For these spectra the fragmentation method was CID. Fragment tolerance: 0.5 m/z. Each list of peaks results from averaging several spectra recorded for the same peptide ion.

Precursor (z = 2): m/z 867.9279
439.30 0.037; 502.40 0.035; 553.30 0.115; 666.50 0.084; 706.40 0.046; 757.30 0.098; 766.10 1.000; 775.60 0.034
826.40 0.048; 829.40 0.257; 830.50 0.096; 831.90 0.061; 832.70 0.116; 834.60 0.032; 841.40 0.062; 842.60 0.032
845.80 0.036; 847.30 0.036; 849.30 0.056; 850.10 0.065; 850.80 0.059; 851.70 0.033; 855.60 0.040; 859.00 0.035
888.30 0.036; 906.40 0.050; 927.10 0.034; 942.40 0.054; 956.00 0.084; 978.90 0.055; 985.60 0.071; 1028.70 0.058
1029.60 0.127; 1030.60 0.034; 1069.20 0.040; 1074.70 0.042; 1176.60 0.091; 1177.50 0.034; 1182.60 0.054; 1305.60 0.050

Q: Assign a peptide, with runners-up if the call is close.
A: GFPQEFSIYLNYTR (prob. 0.99)

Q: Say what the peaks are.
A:
m/z 439.30: y3+
m/z 553.30: y4+
m/z 666.50: y5+
m/z 829.40: y6+
m/z 1029.60: y8+
m/z 1176.60: y9+
m/z 1305.60: y10+
m/z 766.10: y12++
m/z 706.40: b6+
m/z 906.40: b8+
m/z 1182.60: b10+
m/z 859.00: prec-H2O++
m/z 830.50: y6+ isotope
m/z 1030.60: y8+ isotope
m/z 1177.50: y9+ isotope

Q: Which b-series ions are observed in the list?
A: b6, b8 and b10.

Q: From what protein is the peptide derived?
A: Casein kinase I homolog hhp1 (hhp1, P40235), residues 245 to 258.

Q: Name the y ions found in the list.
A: y3, y4, y5, y6, y8, y9, y10 and y12.

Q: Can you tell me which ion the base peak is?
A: The identity of the m/z 766.10 peak is y12++: the last 12 residues (PQEFSIYLNYTR), charge 2+.